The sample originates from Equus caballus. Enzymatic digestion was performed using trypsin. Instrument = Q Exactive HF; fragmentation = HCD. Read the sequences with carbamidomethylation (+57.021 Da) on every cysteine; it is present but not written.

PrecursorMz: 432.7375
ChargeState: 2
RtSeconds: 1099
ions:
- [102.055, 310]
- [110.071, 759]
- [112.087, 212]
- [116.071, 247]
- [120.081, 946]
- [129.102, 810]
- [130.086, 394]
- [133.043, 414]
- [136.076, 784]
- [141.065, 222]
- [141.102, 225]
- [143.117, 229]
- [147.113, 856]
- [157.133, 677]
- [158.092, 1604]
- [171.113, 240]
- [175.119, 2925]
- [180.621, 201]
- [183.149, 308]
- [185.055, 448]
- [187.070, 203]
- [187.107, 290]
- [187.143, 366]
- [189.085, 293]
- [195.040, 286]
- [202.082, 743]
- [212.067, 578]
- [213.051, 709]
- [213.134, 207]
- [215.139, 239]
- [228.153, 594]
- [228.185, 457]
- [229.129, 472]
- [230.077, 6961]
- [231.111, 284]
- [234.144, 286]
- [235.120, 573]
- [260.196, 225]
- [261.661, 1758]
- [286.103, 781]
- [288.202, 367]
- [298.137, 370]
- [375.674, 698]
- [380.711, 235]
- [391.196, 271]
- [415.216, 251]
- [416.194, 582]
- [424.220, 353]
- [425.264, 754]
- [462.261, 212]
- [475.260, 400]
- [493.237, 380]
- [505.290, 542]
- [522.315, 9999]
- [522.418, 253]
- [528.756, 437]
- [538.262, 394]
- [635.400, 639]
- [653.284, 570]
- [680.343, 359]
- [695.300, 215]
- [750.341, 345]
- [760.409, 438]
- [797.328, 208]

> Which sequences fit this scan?
DNIPHLR
Est. probability: 99%

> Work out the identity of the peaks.
110.071 → Imm-H
112.087 → Imm-R-17
158.092 → y1-17
175.119 → y1
202.082 → a2
212.067 → b2-18
213.051 → b2-17
230.077 → b2
235.120 → int(PH)
261.661 → y4^2
288.202 → y2
425.264 → y3
505.290 → y4-17
522.315 → y4
635.400 → y5